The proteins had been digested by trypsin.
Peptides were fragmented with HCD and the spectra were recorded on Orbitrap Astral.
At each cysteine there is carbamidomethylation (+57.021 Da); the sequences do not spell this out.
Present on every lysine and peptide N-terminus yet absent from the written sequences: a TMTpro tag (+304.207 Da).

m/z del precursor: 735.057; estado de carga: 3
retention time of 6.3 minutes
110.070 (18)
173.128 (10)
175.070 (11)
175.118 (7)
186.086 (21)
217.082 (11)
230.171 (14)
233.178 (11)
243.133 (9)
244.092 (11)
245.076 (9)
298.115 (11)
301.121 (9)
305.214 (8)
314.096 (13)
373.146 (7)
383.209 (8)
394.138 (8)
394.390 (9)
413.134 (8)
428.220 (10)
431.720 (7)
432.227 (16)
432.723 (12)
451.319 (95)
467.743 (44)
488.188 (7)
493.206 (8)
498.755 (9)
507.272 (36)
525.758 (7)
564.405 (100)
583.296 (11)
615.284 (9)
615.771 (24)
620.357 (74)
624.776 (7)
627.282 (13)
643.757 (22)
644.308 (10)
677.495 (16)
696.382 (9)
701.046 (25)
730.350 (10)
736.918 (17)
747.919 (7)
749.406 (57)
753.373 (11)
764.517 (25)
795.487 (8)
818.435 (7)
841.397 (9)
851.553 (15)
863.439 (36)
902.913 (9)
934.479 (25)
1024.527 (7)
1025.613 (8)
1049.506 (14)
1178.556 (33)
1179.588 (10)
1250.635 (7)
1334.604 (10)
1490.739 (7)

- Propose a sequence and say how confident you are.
  1. SDIENADESSSSILK - 0.99

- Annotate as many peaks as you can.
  {"175.070": "int. SS", "186.086": "int. NA", "217.082": "int. ES", "243.133": "int. IE", "244.092": "int. EN", "245.076": "int. DE", "305.214": "tag ion", "451.319": "y1", "507.272": "b2", "564.405": "y2", "620.357": "b3", "677.495": "y3", "749.406": "b4", "764.517": "y4", "851.553": "y5", "863.439": "b5", "934.479": "b6", "1025.613": "y7", "1049.506": "b7", "1178.556": "b8", "1334.604": "b10-H2O"}

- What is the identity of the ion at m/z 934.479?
  m/z 934.479 represents b6, namely the first 6 residues (SDIENA), charge 1+.

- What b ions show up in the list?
  b2, b3, b4, b5, b6, b7 and b8.

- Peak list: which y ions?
  y1, y2, y3, y4, y5 and y7.

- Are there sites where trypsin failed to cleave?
  It has none.